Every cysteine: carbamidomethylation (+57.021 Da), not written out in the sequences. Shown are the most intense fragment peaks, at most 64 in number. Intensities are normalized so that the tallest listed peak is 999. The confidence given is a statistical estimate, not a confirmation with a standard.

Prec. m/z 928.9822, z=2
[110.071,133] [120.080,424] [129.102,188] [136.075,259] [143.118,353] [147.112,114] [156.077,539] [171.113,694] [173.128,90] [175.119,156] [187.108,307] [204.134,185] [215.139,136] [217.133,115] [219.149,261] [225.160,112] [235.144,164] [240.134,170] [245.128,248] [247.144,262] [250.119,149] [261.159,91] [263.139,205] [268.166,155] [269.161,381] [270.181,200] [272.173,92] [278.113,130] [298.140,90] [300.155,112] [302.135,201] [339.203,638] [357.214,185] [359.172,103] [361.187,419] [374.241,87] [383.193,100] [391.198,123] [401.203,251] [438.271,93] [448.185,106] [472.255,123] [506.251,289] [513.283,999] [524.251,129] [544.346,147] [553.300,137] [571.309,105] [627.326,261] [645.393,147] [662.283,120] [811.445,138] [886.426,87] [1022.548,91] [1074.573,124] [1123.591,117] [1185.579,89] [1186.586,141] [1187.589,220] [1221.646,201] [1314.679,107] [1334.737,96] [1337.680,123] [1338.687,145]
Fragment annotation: 156.077 [y1 +H], 269.161 [y2 +I], 513.283 [y4 +PF], 627.326 [y5 +N], 811.445 [y7 +AL], 1187.589 [y10 +TM(+15.99)Q], 171.113 [b2 +AV], 270.181 [b3 +V], 357.214 [b4 +S], 571.309 [b6 +VD], 1022.548 [y9-CH4SO], 1123.591 [y10-CH4SO], 1337.680 [y12-CH4SO], 339.203 [b4-H2O], 438.271 [b5-H2O], 553.300 [b6-H2O], 143.118 [a2], 187.108 [int VS], 217.133 [int PF-CO], 245.128 [int PF], 261.159 [int FI], 302.135 [int SVD], 359.172 [int NPF], 401.203 [int VSVD], 448.185 [int TM(+15.99)QA], 472.255 [int LNPF], 110.071 [imm H], 120.080 [imm F], 1338.687 [y12-CH4SO iso1]
Putative IDs:
#1 AVVSVDVTM(+15.99)QALNPFIH | 0.99
PTMs: oxidation on M9; Elemental formula: C83H133N21O25S; Calculated monoisotopic mass: 1855.9502 Da; Precursor error: -0.2 ppm; Bond coverage: 10 of 16; Residues the ladder does not order: A1-V2, V5-D6, T8-Q10, A11-L12, P14-F15

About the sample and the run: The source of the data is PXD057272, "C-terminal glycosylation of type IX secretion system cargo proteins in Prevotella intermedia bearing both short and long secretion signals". Biological source: Prevotella intermedia ATCC 25611 = DSM 20706. Sample details: strain: ATCC 25611; medium: brain-heart infusion and tryptic soy broth with hemin, vitamin K and cysteine; time: 24 h growth. Digestion enzyme: trypsin. Tandem mass spectra were obtained on Orbitrap Fusion Lumos.